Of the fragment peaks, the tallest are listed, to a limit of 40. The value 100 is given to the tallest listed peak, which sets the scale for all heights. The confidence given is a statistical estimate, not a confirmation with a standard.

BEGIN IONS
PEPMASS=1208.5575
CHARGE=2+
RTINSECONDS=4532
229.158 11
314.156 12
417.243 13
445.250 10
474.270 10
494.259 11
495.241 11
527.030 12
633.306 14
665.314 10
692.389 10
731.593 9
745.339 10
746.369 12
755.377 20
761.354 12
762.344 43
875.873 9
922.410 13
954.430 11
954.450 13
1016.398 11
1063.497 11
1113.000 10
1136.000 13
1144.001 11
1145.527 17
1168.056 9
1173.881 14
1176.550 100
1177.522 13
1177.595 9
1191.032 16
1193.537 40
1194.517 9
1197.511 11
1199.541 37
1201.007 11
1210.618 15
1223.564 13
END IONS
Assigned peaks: 1176.550 (precursor-CH4SO++), 762.344 (b7+), 1193.537 (b11+), 1199.541 (precursor-H2O++), 755.377 (y6+), 633.306 (b6+), 1223.564 (y10+), 314.156 (b3-H2O+), 494.259 (y4+), 445.250 (b4+)
Top candidate: PSFLGMESC[+71.0371]GIHETTFNSIM[+15.9949]K [85%]
Modifications: propionamide on C9 and oxidation on M20; Molecular formula: C104H162N26O34S3; Intensity explained: 47%; Neutral mass: 2415.100 Da; Specificity: one end was not made by the enzyme; Order not shown by the fragments: P1-L4, G5-M6, S8-I11, H12-T15, F16-N17, S18-K21

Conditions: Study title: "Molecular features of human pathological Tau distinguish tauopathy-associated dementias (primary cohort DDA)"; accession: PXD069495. Sample from Homo sapiens. Sample conditions: material: cerebral cortex; clinical group: chronic traumatic encephalopathy; extract: sarkosyl-insoluble fraction. Proteolytic enzyme: trypsin. Mass spectrometer: timsTOF Pro.